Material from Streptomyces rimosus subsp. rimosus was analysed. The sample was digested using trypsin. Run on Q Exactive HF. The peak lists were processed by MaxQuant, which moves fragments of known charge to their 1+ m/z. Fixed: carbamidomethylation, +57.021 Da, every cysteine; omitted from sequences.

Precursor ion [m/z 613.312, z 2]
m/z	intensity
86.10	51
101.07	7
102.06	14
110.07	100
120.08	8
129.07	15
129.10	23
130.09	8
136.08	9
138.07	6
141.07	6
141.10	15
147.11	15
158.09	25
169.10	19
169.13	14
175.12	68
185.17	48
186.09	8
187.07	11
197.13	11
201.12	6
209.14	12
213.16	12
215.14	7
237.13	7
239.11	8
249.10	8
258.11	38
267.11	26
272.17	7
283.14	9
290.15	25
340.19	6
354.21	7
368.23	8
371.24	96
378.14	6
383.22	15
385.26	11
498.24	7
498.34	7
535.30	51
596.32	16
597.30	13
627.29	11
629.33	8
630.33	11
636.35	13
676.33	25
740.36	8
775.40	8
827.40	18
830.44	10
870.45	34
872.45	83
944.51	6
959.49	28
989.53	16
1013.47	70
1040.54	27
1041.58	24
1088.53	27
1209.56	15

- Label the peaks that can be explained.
  y1 175.12 | y3 383.22 | y4 498.24 | y5 627.29 | y6 740.36 | y7 827.40 | y9 1013.47 | b2 213.16 | y1-NH3 158.09 | a2 185.17 | imm L/I 86.10 | imm E 102.06 | imm H 110.07

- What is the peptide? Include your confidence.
  - LVGESLEDHAR: confident

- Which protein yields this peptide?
  ATP synthase subunit b (atpF, A0ABY3YYV7), residues 151 to 161.